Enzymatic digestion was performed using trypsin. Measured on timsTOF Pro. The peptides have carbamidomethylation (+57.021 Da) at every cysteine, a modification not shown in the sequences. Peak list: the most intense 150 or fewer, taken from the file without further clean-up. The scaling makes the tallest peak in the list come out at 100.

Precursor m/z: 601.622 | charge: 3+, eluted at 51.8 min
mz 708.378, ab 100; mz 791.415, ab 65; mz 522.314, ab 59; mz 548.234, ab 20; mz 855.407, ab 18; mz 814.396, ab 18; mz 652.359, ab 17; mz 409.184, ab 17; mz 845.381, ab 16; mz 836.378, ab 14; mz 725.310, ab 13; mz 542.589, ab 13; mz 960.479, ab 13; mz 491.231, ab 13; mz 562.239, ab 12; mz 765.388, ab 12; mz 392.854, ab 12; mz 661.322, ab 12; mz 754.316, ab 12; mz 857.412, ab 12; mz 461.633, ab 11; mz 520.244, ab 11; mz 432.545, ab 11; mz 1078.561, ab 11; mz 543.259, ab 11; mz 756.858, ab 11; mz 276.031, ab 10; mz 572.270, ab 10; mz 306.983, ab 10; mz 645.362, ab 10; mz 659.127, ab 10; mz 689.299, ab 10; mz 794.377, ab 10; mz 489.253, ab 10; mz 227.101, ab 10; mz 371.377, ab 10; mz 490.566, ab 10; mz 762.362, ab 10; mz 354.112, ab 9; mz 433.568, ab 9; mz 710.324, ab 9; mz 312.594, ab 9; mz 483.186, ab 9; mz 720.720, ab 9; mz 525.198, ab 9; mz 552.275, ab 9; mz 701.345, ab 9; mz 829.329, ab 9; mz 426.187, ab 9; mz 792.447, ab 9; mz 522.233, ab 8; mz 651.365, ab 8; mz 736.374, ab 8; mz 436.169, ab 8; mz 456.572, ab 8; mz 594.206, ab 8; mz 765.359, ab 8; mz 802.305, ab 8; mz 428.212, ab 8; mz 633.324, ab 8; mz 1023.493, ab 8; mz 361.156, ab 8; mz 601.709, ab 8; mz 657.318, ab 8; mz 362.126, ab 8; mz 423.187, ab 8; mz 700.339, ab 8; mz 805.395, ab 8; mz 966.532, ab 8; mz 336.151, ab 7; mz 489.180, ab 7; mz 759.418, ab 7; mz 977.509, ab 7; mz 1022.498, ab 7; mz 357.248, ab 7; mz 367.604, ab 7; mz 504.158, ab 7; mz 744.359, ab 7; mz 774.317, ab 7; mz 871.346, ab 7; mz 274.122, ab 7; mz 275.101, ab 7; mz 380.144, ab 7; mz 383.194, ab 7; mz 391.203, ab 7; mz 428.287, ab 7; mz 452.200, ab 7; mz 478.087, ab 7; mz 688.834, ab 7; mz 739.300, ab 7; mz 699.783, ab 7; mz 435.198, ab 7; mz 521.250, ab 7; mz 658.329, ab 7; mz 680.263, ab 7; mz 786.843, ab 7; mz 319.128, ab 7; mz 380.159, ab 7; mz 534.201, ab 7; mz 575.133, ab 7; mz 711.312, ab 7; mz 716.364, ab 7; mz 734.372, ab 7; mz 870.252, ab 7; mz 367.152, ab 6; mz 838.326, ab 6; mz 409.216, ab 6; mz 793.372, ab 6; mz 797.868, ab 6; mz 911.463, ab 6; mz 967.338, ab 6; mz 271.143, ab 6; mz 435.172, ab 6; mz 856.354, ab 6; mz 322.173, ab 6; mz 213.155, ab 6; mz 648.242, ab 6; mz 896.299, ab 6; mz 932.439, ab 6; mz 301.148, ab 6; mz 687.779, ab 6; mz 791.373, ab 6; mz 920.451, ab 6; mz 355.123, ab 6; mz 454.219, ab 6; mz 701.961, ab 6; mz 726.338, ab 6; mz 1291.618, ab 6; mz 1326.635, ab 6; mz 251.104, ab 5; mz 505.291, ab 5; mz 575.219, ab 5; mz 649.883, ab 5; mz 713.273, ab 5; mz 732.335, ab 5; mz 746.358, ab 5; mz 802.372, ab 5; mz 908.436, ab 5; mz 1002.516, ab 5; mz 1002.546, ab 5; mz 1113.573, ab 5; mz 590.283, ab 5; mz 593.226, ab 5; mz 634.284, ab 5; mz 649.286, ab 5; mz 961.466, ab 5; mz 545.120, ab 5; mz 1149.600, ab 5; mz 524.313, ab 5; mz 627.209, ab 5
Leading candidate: LPESYATWM[Oxidation]GEIHPR [0.99]
Mods: oxidation on M9
Formula: C81H119N21O24S
Theoretical neutral mass: 1801.8458 Da
Share of listed intensity explained: 32%
Backbone bonds with an ion: 10 of 14
Peak labels: 322.173 is b3-H2O; 380.144 is internal ESY; 409.216 is b4-H2O; 423.187 is internal SYAT; 428.212 is y7²⁺; 435.172 is internal TWM[Oxidation]; 505.291 is y4-NH3; 522.233 is internal YATW; 522.314 is y4; 548.234 is internal PESYA; 572.270 is b5-H2O; 590.283 is b5; 633.324 is a6; 649.286 is internal PESYAT; 651.365 is y5; 661.322 is b6; 688.834 is y11²⁺; 700.339 is y12-CH4SO²⁺; 708.378 is y6; 732.335 is y12²⁺; 734.372 is a7; 744.359 is b7-H2O; 762.362 is b7; 791.415 is y7-CH4SO; 836.378 is y14-H2O²⁺; 845.381 is y14²⁺; 855.407 is y7; 1023.493 is y8-H2O